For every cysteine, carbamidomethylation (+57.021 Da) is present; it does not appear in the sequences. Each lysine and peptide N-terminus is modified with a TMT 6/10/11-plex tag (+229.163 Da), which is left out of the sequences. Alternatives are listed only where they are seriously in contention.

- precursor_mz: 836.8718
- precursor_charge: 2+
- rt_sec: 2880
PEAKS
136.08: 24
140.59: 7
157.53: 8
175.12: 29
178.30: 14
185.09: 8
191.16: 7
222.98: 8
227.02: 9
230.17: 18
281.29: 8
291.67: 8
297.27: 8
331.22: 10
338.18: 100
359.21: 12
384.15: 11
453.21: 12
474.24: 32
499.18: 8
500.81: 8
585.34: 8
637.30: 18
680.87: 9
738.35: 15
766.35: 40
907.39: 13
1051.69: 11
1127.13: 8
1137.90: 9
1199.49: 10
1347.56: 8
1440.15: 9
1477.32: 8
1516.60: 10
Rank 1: EDYEAPGNDDYR (confidence 99%)
Formula: C68[13C]4H102N17[15N]O28; Monoisotopic mass: 1671.7215 Da; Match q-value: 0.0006; From protein: Family with sequence similarity 171, member A1 (Fam171a1, A2ATK9); Residues whose order the peaks leave open: A5-D9
Peak annotations: 136.08 [Y immonium] | 175.12 [y1] | 230.17 [tag ion] | 331.22 [a1] | 338.18 [y2] | 359.21 [b1] | 384.15 [int PGND] | 453.21 [y3] | 474.24 [b2] | 499.18 [int PGNDD] | 637.30 [b3] | 738.35 [a4] | 766.35 [b4] | 907.39 [y8] | 1199.49 [y10]

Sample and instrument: The biological material was derived from Mus musculus. Experimental condition: material: spinal cord, Triton X-100 insoluble fraction; extract: 0.5% Triton X-100 insoluble fraction. Cleaved with trypsin. Acquired on Orbitrap Fusion Lumos.